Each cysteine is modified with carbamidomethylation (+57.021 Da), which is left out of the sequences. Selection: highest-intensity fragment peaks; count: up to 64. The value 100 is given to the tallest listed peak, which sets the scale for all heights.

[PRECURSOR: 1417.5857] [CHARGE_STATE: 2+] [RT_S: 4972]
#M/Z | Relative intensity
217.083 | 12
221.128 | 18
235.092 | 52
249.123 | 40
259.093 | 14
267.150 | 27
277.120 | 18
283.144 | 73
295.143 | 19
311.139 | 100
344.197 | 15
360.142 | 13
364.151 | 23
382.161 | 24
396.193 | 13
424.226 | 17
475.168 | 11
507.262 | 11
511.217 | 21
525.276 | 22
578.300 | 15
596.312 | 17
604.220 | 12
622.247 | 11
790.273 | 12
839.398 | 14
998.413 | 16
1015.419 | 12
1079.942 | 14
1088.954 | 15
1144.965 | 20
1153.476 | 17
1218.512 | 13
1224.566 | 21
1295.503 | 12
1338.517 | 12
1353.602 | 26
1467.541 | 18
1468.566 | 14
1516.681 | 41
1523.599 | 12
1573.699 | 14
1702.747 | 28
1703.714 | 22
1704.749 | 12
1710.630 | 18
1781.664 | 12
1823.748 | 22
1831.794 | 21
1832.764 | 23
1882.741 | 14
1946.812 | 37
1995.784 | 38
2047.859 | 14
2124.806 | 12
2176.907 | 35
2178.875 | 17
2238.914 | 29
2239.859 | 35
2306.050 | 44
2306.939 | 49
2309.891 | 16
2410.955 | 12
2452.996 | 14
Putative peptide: YFLTANEGDGREYGEEDTEEFFTD - 99%
Calculated monoisotopic mass: 2833.1515 Da; Explained intensity: 71%; Protein: Alkaline phosphatase (Esi_0016_0048, D7FLI4); Protein positions: 289-312; Protein's organism: Ectocarpus siliculosus; Cleavage: one end was not made by the enzyme; Residues the ladder does not order: Y1-F2, G8-D9, G10-R11, T23-D24
Annotation: {"y2 +TD": 235.092, "y3 +F": 382.161, "y15": 1823.748, "y17 +GD": 1995.784, "y18 +E": 2124.806, "y20 +AN": 2309.891, "y21 +T": 2410.955, "b2 +YF": 311.139, "b3 +L": 424.226, "b4 +T": 525.276, "b5 +A": 596.312, "b7 +NE": 839.398, "b11": 1224.566, "b12 +E": 1353.602, "b13 +Y": 1516.681, "b14 +G": 1573.699, "b15 +E": 1702.747, "b16 +E": 1831.794, "b17 +D": 1946.812, "b18 +T": 2047.859, "b19 +E": 2176.907, "b19^2": 1088.954, "b20^2 +E": 1153.476, "b21 +F": 2452.996, "y2-H2O": 217.083, "y3-H2O": 364.151, "y4-H2O": 511.217, "b4-H2O": 507.262, "b5-H2O": 578.300, "b18-H2O^2": 1015.419, "b19-H2O^2": 1079.942, "b20-NH3^2": 1144.965, "b21-NH3^2": 1218.512, "a2": 283.144, "int. FT-CO": 221.128, "int. FT": 249.123, "int. EE": 259.093, "int. FF-CO": 267.150, "int. EF": 277.120, "int. FF": 295.143, "int. TEE": 360.142, "int. FFT": 396.193, "int. EEDT": 475.168}

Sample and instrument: In terms of species, the sample is from Ectocarpus siliculosus. Sample details: strain: Ec32; material: histones from isolated nuclei; extract: acid-extracted histones, SDS-PAGE gel band, protease digest. Peptides were generated by digestion with trypsin. Fragmentation was carried out by HCD, with Q Exactive HF-X as the instrument.